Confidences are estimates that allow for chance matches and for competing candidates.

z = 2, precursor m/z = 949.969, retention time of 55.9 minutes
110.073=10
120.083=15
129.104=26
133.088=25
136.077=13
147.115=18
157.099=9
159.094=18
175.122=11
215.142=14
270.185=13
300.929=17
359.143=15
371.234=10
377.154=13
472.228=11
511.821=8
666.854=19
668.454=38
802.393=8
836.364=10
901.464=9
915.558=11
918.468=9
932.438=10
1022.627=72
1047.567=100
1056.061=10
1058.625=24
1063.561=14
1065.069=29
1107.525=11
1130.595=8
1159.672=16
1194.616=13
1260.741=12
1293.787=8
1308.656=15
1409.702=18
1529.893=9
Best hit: GSMTLTNMPPM(ox)SFELVK
Reliability: toss-up
Close rivals: GSMTLTNM(ox)PPMSFELVK - toss-up
Peak identities (best match): y(1)+ = 147.115, y(9)+ = 1063.561, y(10)+ = 1194.616, y(11)+ = 1308.656, y(12)+ = 1409.702, b(4)+ = 377.154, b(8)+ = 836.364, y(1)-H2O+ = 129.104, b(4)-H2O+ = 359.143, b(5)-H2O+ = 472.228, imm F = 120.083

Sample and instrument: Conditions of this sample: material: bacterial cells; medium: meat simulation medium; time: exponential growth phase. Protease used: trypsin. Fragment spectra were generated by HCD and measured on Q Exactive HF-X.